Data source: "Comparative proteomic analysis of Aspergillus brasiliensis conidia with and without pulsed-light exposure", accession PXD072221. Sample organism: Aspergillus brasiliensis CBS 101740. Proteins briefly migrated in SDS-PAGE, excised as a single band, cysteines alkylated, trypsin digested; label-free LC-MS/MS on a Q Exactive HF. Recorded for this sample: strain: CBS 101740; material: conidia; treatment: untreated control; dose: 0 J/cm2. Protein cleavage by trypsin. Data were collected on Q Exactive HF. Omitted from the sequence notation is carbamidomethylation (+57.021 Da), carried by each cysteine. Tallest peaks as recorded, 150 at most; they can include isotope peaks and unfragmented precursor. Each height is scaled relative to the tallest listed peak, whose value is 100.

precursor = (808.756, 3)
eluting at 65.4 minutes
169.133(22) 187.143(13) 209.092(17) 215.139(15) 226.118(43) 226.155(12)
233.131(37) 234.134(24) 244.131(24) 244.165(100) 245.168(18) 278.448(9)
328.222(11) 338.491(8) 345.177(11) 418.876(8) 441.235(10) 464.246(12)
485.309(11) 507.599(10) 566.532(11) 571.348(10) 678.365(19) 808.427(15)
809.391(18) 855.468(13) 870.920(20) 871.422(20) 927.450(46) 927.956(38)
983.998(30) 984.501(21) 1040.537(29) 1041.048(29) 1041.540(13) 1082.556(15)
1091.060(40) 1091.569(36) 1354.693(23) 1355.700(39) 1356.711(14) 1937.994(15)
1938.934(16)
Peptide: DKTLIIWNLTRDEQAYGYPK
Assignment confidence: 90%
Other contenders: n/a
Chemical formula: C111H170N28O33
Theoretical neutral mass: 2423.2485 Da
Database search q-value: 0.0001
Species: Aspergillus brasiliensis
Neutral mass: 2423.246 Da
Stretches of unproven order: D1-K2, W7-Y16, G17-Y18, P19-K20
Ions assigned: int(TL-CO) = 187.143, int(TL) = 215.139, b2-H2O = 226.118, y2-H2O = 226.155, b2 = 244.131, y2 = 244.165, y2 isotope = 245.168, int(TLI) = 328.222, b3 = 345.177, b4-NH3 = 441.235, y4 = 464.246, b5 = 571.348, y14(2+) = 870.920, y14(2+) isotope = 871.422, y15(2+) = 927.450, y15(2+) isotope = 927.956, y16(2+) = 983.998, y16(2+) isotope = 984.501, y17(2+) = 1040.537, y17(2+) isotope = 1041.048, b18-NH3(2+) = 1082.556, b18(2+) = 1091.060, b18(2+) isotope = 1091.569